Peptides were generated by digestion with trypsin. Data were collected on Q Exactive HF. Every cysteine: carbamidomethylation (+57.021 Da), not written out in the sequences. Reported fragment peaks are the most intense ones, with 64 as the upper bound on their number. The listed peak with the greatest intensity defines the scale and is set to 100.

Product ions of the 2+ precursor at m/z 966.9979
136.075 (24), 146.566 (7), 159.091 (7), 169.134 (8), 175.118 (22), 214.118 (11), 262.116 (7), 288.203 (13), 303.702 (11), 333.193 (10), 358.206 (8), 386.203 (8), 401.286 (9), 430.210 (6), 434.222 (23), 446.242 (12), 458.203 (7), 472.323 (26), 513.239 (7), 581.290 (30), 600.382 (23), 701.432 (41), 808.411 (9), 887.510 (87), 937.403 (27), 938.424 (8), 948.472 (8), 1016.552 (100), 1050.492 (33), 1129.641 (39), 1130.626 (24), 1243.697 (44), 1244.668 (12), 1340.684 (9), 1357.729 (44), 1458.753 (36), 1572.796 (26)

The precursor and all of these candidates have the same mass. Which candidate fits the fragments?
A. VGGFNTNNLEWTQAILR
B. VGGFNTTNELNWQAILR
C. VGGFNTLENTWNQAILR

Answer: A
Matched b and y ion counts: 14 for A, 9 for B and 9 for C.

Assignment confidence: firm
Peak labels:
y1	175.118
y2	288.203
y3	401.286
y4	472.323
y5	600.382
y6	701.432
y7	887.510
y8	1016.552
y9	1129.641
y10	1243.697
y11	1357.729
y12	1458.753
y13	1572.796
b3	214.118
y11-NH3	1340.684
b5-NH3	458.203
FN internal	262.116
W immonium	159.091